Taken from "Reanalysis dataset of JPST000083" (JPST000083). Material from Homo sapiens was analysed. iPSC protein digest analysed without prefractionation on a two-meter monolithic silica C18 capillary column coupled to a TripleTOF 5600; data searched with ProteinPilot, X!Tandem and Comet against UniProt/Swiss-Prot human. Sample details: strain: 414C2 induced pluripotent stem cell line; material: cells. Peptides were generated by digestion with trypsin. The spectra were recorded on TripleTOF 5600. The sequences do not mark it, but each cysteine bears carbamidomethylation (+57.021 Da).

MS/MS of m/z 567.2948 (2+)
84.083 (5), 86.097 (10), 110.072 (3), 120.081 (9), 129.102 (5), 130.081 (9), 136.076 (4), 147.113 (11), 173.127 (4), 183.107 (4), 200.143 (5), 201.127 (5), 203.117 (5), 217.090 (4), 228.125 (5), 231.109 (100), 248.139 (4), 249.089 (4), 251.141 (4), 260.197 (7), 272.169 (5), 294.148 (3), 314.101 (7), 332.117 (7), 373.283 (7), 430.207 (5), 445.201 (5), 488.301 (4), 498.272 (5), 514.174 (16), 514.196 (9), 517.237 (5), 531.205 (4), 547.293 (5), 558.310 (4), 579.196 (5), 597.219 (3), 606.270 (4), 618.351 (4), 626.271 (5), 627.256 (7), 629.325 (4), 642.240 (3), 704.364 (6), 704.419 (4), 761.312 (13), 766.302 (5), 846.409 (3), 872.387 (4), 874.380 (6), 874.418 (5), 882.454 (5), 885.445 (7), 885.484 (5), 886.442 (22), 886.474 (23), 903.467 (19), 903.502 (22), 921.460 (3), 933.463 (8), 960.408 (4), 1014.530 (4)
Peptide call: NSKDNSDLIK
Confidence: probable
Modifications: none | Explained intensity: 14% | Bond coverage: 5 of 9 | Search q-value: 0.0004 | Species: Homo sapiens | Neutral mass: 1132.575 Da
Fragment assignments: immonium L/I at 86.097, y(1)-H2O at 129.102, y(1) at 147.113, y(2) at 260.197, y(3) at 373.283, b(4) at 445.201, y(4) at 488.301, y(5)-NH3 at 558.310, b(7) at 761.312, b(8) at 874.380